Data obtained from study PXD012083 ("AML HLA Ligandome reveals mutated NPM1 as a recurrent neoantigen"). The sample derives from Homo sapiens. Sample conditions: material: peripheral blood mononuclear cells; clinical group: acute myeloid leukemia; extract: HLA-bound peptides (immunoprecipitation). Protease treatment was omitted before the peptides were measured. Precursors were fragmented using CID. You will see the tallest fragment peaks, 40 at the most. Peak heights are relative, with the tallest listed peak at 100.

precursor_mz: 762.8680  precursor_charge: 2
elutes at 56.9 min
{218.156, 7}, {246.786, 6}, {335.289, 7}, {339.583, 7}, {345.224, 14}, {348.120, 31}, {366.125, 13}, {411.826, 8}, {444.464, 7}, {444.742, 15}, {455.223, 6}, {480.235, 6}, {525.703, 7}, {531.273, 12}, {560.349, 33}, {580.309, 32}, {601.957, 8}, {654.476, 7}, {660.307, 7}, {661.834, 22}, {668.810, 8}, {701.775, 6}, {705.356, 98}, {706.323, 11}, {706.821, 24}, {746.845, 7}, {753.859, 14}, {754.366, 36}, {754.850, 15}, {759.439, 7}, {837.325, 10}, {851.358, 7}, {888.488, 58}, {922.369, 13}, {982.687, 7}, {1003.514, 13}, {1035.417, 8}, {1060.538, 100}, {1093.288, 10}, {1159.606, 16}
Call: DSYVGDEAQSKRGI
Probability: 99%
Modified residues: none; Calculated mass: 1523.7216 Da; Precursor error: -0.1 ppm; Matched intensity: 67%
Peak annotations: 345.224 y_3+; 348.120 b_3-H2O+; 366.125 b_3+; 444.742 y_8++; 560.349 y_5+; 580.309 y_11++; 661.834 y_12++; 668.810 b_12++; 705.356 y_13++; 753.859 precursor-H2O++; 759.439 y_7+; 837.325 b_8+; 888.488 y_8+; 1003.514 y_9+; 1060.538 y_10+; 1159.606 y_11+